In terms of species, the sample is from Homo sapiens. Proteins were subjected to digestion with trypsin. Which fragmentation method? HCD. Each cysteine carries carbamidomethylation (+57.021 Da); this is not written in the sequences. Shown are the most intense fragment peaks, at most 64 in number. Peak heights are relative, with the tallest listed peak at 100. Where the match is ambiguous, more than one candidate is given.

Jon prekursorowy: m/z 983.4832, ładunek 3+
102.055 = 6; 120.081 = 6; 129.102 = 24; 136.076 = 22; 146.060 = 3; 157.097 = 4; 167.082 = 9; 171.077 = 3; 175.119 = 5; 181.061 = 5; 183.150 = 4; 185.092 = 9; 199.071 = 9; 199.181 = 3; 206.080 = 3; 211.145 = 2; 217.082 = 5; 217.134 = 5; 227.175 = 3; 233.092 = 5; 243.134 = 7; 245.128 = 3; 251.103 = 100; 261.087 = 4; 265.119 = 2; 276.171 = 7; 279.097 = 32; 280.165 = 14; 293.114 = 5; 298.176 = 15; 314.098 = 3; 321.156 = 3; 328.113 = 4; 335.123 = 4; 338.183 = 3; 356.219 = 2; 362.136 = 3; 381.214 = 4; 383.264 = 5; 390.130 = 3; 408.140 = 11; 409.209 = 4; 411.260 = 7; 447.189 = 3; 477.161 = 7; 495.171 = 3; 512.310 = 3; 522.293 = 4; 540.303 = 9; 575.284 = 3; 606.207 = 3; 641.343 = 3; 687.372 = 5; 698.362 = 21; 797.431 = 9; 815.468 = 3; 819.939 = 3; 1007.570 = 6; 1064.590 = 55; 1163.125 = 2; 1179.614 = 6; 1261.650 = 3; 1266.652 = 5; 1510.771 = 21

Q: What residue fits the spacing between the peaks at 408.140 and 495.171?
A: The match is serine (S): gap 87.031, residue mass 87.032.

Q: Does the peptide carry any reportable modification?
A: Yes, this peptide has deamidation on N16.

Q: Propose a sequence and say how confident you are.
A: DYESEPSLLEFKPFSN(+0.98)GPLVGGFVYR [99%]

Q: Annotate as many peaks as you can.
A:
251.103,a2
1064.590,y10
279.097,b2
129.102,VG-CO internal
136.076,imm. Y
698.362,y6
1510.771,y14
298.176,PSL internal
280.165,PSL-H2O internal
408.140,b3
540.303,PSLLE internal
797.431,y7
199.071,ES-H2O internal
185.092,PS internal
167.082,PS-H2O internal
477.161,b4-H2O
276.171,FK internal
411.260,PSLL internal
243.134,LE internal
1179.614,y11
1007.570,y9
102.055,imm. E
120.081,imm. F
217.082,ES internal
1266.652,y12
175.119,y1
217.134,PF-CO internal
293.114,YE internal
687.372,PSLLEF internal
261.087,b2-H2O
183.150,PL-CO internal
157.097,VG internal
495.171,b4
390.130,b3-H2O
245.128,PF internal
641.343,y5
227.175,LL internal
819.939,y15²⁺
199.181,LL-CO internal
321.156,y2-NH3
606.207,b5-H2O
338.183,y2
447.189,PFSN(+0.98) internal
1163.125,y21²⁺
211.145,PL internal
356.219,LLE internal
265.119,YE-CO internal

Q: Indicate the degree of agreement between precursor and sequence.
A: m/z calculated: 983.4833. Resulting error: -0.1 ppm.

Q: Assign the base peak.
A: The peak at m/z 251.103 is the ion a2, which here means the first 2 residues (DY), charge 1+, minus CO.

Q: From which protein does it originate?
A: Hedgehog-interacting protein (HHIP, Q96QV1), residues 473 to 498.